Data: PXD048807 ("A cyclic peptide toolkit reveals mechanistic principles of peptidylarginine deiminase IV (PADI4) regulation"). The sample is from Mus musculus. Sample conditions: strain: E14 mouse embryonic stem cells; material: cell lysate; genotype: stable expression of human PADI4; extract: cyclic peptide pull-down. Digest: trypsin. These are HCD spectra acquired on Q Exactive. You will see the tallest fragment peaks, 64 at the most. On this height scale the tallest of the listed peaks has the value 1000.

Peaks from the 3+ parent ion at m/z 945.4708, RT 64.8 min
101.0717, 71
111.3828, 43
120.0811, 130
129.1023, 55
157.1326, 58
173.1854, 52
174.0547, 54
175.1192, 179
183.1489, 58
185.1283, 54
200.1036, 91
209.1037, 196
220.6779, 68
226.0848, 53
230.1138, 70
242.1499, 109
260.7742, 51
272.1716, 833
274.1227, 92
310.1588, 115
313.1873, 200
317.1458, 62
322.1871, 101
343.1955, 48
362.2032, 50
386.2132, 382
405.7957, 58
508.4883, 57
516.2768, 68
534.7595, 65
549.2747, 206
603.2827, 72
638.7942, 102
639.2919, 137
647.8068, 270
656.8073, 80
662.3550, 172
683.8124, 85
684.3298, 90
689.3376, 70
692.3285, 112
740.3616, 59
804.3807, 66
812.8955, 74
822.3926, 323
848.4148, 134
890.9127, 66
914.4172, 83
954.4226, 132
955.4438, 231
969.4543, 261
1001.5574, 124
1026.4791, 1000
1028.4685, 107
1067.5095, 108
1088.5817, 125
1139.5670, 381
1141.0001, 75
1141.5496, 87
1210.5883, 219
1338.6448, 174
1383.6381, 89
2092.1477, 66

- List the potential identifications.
    AHISSQNSELSSAALQALGFC[+57.0215]LYNPR (99%)

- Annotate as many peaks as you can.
  101.0717 -> Imm-Q | 120.0811 -> Imm-F | 157.1326 -> int(AL-CO) | 175.1192 -> y1 | 185.1283 -> int(AL) | 200.1036 -> int(QA) | 209.1037 -> b2 | 230.1138 -> int(SAA) | 242.1499 -> int(LQ) | 272.1716 -> y2 | 274.1227 -> int(C[+57.0215]L) | 313.1873 -> int(ALQ) | 317.1458 -> int(SSAA) | 322.1871 -> b3 | 343.1955 -> int(SAAL) | 386.2132 -> y3 | 549.2747 -> y4 | 647.8068 -> b13-H2O++ | 656.8073 -> b13++ | 662.3550 -> y5 | 683.8124 -> b14-NH3++ | 692.3285 -> b14++ | 740.3616 -> b15-NH3++ | 804.3807 -> b16-NH3++ | 812.8955 -> b16++ | 822.3926 -> y6 | 848.4148 -> b17++ | 954.4226 -> b9 | 969.4543 -> y7 | 1026.4791 -> y8 | 1067.5095 -> b10 | 1139.5670 -> y9 | 1210.5883 -> y10 | 1338.6448 -> y11 | 1383.6381 -> b14

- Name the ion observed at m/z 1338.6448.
  m/z 1338.6448 is labelled y11, which refers to the last 11 residues (QALGFCLYNPR), charge 1+.